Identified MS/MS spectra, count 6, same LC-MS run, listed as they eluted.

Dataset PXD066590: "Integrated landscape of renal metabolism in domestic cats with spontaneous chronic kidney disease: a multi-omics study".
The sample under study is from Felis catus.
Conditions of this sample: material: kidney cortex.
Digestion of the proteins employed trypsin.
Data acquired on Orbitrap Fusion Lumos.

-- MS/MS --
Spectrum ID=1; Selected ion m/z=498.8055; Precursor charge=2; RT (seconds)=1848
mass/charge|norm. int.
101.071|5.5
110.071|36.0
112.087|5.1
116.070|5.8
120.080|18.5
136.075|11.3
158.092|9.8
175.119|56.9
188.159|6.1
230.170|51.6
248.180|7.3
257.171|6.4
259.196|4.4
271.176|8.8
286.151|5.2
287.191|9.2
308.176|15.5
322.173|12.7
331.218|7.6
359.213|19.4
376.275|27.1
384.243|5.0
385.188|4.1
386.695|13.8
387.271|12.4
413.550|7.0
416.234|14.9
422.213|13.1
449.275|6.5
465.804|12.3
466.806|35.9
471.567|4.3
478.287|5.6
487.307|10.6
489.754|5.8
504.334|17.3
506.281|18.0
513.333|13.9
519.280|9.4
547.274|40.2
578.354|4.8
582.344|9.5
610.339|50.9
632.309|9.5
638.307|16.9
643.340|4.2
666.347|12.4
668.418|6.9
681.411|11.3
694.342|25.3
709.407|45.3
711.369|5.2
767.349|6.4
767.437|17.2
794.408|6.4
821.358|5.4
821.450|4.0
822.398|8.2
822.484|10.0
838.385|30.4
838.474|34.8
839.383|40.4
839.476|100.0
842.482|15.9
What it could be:
  (tmt)-GPPEVIR [strong]
Precursor mass error: -0.2 ppm
Backbone bonds with an ion: 5 of 6
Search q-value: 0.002
Residues the ladder does not order: P3-E4
Fragment assignments:
* 112.087 = Imm-R-NH3
* 158.092 = y1-NH3
* 175.119 = y1
* 230.170 = intact tag
* 259.196 = a1
* 271.176 = y2-NH3
* 287.191 = b1
* 384.243 = b2
* 387.271 = y3
* 582.344 = a4
* 610.339 = b4
* 681.411 = a5
* 709.407 = b5
* 822.484 = b6

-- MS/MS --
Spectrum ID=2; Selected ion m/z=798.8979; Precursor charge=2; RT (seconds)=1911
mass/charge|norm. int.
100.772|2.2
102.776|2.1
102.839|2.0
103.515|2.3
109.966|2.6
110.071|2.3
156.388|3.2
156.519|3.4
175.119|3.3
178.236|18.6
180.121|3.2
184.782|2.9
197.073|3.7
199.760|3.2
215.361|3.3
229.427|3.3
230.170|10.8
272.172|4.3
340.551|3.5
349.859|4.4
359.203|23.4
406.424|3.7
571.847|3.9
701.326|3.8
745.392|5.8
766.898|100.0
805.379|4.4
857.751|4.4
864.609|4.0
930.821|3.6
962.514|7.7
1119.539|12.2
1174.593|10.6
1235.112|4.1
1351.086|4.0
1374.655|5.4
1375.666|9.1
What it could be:
  (tmt)-M(ox)TGSGIYAPDSPR [strong]
Precursor mass error: -0.3 ppm
Backbone bonds with an ion: 5 of 12
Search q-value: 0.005
Residues the ladder does not order: M1-T2, G3-I6, Y7-D10
Fragment assignments:
* 175.119 = y1
* 230.170 = intact tag
* 272.172 = y2
* 359.203 = y3
* 766.898 = precursor-CH4SO++
* 805.379 = y7
* 962.514 = b8-CH4SO
* 1119.539 = y11
* 1174.593 = b10-CH4SO

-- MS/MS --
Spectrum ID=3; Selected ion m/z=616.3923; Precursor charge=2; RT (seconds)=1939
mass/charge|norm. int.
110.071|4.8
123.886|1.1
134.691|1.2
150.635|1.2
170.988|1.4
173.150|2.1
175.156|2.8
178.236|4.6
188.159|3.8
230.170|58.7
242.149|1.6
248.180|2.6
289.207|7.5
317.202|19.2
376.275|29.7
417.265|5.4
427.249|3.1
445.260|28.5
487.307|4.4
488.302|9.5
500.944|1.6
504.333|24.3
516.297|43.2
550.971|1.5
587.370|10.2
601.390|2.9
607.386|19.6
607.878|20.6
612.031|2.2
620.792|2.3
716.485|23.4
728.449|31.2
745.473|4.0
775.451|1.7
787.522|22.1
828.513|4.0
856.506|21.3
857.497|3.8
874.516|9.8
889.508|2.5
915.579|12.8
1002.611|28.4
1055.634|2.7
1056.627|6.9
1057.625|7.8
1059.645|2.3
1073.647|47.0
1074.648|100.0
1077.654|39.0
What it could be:
  (tmt)-SQAVLQK(tmt) [very strong]
Precursor mass error: -0.1 ppm
Backbone bonds with an ion: 5 of 6
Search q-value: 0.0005
Residues the ladder does not order: V4-L5
Fragment assignments:
* 230.170 = intact tag
* 242.149 = int. LQ
* 289.207 = a1
* 317.202 = b1
* 376.275 = y1
* 417.265 = a2
* 427.249 = b2-H2O
* 445.260 = b2
* 487.307 = y2-NH3
* 488.302 = a3
* 504.333 = y2
* 516.297 = b3
* 607.386 = precursor-H2O++
* 607.878 = precursor-NH3++
* 716.485 = y4
* 728.449 = b5
* 787.522 = y5
* 828.513 = a6
* 856.506 = b6
* 915.579 = y6

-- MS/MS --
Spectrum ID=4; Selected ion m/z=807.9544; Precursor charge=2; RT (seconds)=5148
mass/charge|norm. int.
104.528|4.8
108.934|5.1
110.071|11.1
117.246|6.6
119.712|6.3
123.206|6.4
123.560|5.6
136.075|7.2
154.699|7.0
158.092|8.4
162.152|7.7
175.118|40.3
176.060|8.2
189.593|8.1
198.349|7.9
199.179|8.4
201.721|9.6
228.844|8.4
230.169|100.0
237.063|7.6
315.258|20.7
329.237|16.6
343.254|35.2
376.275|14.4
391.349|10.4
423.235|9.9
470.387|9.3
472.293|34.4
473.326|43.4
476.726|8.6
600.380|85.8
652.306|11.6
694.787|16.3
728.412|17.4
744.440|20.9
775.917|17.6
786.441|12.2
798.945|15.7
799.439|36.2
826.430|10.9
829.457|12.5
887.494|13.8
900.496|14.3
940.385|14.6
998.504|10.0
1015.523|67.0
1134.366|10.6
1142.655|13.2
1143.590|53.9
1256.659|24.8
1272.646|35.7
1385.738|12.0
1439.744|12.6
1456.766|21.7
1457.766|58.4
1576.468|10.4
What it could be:
  (tmt)-IEQQTADQLLAR [very strong]
Precursor mass error: +0.2 ppm
Backbone bonds with an ion: 9 of 11
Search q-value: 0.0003
Residues the ladder does not order: L10-A11
Fragment assignments:
* 158.092 = y1-NH3
* 175.118 = y1
* 230.169 = intact tag
* 315.258 = a1
* 343.254 = b1
* 472.293 = b2
* 600.380 = y5
* 728.412 = b4
* 786.441 = y7
* 798.945 = precursor-H2O++
* 799.439 = precursor-NH3++
* 829.457 = b5
* 887.494 = y8
* 900.496 = b6
* 998.504 = b7-NH3
* 1015.523 = b7
* 1143.590 = b8
* 1256.659 = b9
* 1272.646 = y11

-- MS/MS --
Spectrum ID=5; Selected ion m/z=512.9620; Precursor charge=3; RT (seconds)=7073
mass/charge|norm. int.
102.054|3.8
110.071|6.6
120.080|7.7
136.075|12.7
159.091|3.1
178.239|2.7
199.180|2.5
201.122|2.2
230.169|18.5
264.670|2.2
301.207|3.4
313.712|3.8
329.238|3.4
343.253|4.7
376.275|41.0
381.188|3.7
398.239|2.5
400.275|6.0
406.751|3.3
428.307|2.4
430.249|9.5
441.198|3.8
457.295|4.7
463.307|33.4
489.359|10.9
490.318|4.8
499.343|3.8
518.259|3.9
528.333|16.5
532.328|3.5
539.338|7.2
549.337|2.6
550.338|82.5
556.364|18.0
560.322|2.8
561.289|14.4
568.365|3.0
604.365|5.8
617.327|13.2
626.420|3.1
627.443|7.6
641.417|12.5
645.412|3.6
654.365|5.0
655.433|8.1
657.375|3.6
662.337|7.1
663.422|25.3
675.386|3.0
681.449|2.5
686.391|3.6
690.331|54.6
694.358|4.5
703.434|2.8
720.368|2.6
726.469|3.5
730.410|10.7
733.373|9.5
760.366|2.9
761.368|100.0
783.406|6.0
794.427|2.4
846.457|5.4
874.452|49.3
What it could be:
  (tmt)-AEMEALLSSK(tmt) [very strong]
Precursor mass error: +0.5 ppm
Backbone bonds with an ion: 9 of 9
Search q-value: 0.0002
Residues the ladder does not order: none
Fragment assignments:
* 102.054 = Imm-E
* 201.122 = int. LS
* 230.169 = intact tag
* 301.207 = b1
* 376.275 = y1
* 430.249 = b2
* 463.307 = y2
* 532.328 = y3-H2O
* 550.338 = y3
* 561.289 = b3
* 645.412 = y4-H2O
* 662.337 = a4
* 663.422 = y4
* 690.331 = b4
* 733.373 = a5
* 761.368 = b5
* 846.457 = a6
* 874.452 = b6

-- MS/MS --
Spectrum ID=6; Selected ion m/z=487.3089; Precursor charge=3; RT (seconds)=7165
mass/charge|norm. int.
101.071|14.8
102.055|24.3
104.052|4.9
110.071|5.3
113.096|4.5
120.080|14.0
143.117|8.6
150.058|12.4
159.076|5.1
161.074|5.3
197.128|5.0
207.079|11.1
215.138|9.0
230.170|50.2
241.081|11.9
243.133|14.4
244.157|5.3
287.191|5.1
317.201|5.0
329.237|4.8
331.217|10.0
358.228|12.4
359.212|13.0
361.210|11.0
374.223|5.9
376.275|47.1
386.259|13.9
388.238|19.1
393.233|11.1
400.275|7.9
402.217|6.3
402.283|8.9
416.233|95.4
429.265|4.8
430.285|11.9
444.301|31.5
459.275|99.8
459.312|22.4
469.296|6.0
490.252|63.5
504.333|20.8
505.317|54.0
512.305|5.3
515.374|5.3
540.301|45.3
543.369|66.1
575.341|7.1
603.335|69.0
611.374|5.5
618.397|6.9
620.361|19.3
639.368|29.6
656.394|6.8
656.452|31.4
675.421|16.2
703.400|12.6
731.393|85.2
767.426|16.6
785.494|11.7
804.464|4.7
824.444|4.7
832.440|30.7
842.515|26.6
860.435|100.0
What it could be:
  (tmt)-TLVLEGLEK(tmt) [very strong]
Precursor mass error: -1.0 ppm
Backbone bonds with an ion: 8 of 8
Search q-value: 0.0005
Residues the ladder does not order: none
Fragment assignments:
* 102.055 = Imm-E
* 230.170 = intact tag
* 244.157 = y2-H2O++
* 331.217 = b1
* 376.275 = y1
* 444.301 = b2
* 459.275 = y6++
* 505.317 = y2
* 515.374 = a3
* 543.369 = b3
* 618.397 = y3
* 656.452 = b4
* 675.421 = y4
* 785.494 = b5
* 804.464 = y5
* 842.515 = b6